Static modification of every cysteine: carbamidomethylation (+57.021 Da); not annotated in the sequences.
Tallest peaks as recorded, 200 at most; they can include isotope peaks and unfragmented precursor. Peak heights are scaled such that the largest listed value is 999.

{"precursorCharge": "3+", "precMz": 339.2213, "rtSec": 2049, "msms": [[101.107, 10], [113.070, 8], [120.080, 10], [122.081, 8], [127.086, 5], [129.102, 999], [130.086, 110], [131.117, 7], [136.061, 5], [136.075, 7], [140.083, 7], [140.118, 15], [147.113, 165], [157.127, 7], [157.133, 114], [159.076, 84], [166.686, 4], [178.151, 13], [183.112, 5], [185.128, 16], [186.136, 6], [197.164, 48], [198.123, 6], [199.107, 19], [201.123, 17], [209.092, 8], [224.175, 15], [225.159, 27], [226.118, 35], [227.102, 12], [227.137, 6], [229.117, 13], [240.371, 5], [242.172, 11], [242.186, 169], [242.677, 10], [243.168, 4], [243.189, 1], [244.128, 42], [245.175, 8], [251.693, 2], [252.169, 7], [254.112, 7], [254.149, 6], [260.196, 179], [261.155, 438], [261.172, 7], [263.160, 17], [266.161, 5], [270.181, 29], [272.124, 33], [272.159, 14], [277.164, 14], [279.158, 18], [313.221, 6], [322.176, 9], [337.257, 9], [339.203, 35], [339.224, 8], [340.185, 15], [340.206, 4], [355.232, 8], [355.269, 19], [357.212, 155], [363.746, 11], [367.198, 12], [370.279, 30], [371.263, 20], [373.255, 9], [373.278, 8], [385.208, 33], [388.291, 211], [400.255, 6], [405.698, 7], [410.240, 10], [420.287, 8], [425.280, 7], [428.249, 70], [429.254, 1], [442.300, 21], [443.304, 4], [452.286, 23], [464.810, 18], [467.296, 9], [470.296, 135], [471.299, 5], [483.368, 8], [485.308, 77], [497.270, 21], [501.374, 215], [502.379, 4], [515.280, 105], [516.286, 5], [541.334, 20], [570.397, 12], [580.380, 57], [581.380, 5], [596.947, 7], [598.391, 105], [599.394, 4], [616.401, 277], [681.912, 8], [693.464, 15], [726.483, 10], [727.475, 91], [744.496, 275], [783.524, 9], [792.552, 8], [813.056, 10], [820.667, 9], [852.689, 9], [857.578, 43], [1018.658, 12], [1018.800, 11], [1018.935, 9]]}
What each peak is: 147.113 y1 +K | 260.196 y2 +I | 388.291 y3 +K | 501.374 y4 +L | 616.401 y5 +D | 744.496 y6 +K | 857.578 y7 +L | 464.810 y8++ +A | 159.076 b2 +SA | 272.159 b3 +L | 400.255 b4 +K | 515.280 b5 +D | 129.102 y1-H2O | 130.086 y1-NH3 | 242.186 y2-H2O | 243.168 y2-NH3 | 370.279 y3-H2O | 371.263 y3-NH3 | 186.136 y3-NH3++ | 242.677 y4-NH3++ | 598.391 y5-H2O | 726.483 y6-H2O | 727.475 y6-NH3 | 363.746 y6-H2O++ | 420.287 y7-H2O++ | 254.149 b3-H2O | 497.270 b5-H2O | 339.224 prec+++ | 157.133 AL-CO internal | 185.128 AL internal | 201.123 DL-CO internal | 229.117 DL internal | 244.128 KD internal | 313.221 ALK internal | 355.269 LKI internal | 357.212 LKD internal | 428.249 ALKD internal | 470.296 LKDL internal | 485.308 KDLK internal | 101.107 immonium K | 243.189 y2-H2O isotope | 429.254 ALKD internal isotope | 471.299 LKDL internal isotope | 502.379 y4 isotope | 516.286 b5 isotope | 599.394 y5-H2O isotope
Assignment: SALKDLKIK (prob. 0.99)
Mods: none
Calculated mass: 1014.6437 Da
Intensity explained: 75%
Protein match: Actin-related protein 2/3 complex subunit 1B (ARPC1B, O15143)
Protein positions: 364-372
Residues whose order the peaks leave open: none

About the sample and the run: Experimental condition: organism: Homo sapiens infected with Mycobacterium bovis BCG; strain: THP-1; material: macrophage-like cells (PMA-differentiated); treatment: infection with BCG-GFP; extract: HLA class I-bound peptides (W6/32 immunoprecipitation); fraction: pooled even HPLC fractions. Peptides analyzed as is, no protease digest. Which instrument? Orbitrap Fusion Lumos.